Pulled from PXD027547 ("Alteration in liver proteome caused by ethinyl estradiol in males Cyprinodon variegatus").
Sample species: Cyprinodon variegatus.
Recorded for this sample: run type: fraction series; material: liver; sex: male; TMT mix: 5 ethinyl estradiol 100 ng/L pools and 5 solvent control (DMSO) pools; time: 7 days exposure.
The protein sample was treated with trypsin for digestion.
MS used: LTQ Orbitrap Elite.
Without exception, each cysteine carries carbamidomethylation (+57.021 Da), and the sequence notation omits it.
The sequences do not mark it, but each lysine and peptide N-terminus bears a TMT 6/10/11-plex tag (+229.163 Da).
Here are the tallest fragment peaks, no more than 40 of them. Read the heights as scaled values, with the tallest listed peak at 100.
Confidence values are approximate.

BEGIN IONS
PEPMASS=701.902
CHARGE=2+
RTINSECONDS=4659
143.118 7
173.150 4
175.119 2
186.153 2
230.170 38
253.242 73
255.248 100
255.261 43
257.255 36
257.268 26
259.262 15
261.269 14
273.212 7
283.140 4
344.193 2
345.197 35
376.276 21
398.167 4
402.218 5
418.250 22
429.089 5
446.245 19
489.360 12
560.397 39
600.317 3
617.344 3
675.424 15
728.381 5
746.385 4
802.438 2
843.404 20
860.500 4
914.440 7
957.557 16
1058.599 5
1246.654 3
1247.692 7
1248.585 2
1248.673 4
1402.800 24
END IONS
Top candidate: DTPGQN(deam)ALK [99%]
Monoisotopic mass: 1401.7869 Da; Matched intensity: 44%; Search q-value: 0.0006; From protein: Glutathione S-transferase rho (A0A3Q2E7J5); Species: Cyprinodon variegatus; Neutral mass: 1401.789 Da; Residues the ladder does not order: none
Fragment matches: 376.28 [y1], 489.36 [y2], 560.40 [y3], 675.42 [y4], 860.50 [y6], 957.56 [y7], 1058.60 [y8], 345.20 [b1], 446.25 [b2], 600.32 [b4], 728.38 [b5], 843.40 [b6], 914.44 [b7], 418.25 [a2], 1402.80 [prec], 283.14 [internal PGQ], 398.17 [internal PGQN(deam)], 230.17 [cleaved tag]